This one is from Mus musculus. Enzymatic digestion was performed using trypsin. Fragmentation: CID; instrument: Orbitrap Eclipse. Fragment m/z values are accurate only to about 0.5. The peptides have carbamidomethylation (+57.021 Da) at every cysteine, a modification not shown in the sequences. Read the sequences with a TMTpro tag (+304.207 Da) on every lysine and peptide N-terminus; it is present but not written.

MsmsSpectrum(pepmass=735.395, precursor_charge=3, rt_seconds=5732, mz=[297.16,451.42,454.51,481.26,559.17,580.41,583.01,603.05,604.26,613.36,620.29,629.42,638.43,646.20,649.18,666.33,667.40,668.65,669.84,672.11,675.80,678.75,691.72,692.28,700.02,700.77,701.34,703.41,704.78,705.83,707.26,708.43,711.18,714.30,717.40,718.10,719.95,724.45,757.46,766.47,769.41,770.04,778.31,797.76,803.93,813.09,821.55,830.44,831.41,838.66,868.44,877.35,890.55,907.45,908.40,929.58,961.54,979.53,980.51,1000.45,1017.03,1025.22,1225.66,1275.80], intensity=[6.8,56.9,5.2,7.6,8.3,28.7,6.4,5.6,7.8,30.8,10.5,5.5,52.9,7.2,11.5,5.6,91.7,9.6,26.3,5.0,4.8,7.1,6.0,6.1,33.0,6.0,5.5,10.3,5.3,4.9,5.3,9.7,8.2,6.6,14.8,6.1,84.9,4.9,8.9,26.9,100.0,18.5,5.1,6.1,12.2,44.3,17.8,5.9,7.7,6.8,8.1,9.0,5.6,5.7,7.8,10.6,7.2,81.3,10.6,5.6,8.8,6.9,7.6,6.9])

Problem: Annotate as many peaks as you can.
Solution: 451.42 [y1 +K] | 580.41 [y2 +E] | 667.40 [y3 +S] | 766.47 [y4 +V] | 929.58 [y5 +Y] | 1225.66 [y8 +PQA] | 613.36 [y8^2] | 649.18 [y9^2 +A] | 708.43 [b3 +CGW] | 821.55 [b4 +L] | 908.40 [b5 +S] | 979.53 [b6 +A] | 603.05 [b8^2 +PQ] | 1275.80 [b9 +A] | 638.43 [b9^2] | 719.95 [b10^2 +Y] | 769.41 [b11^2 +V] | 813.09 [b12^2 +S] | 877.35 [b13^2 +E] | 890.55 [b5-18] | 961.54 [b6-18] | 629.42 [b9-18^2] | 711.18 [b10-18^2] | 803.93 [b12-18^2] | 868.44 [b13-18^2] | 980.51 [b6 iso1]

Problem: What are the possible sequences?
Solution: CGWLSAPQAYVSEK
Assignment confidence: confident, 99%
Other contenders: none

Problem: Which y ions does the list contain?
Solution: y1, y2, y3, y4, y5, y8 and y9.

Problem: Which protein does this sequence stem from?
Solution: 1,4-alpha-glucan-branching enzyme (Gbe1, Q9D6Y9), residues 594 to 607; it is shared, with other genes numbering 1.

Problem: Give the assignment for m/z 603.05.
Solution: The peak at m/z 603.05 is the ion b8^2, which here means the first 8 residues (CGWLSAPQ), charge 2+.

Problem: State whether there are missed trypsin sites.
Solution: There are none.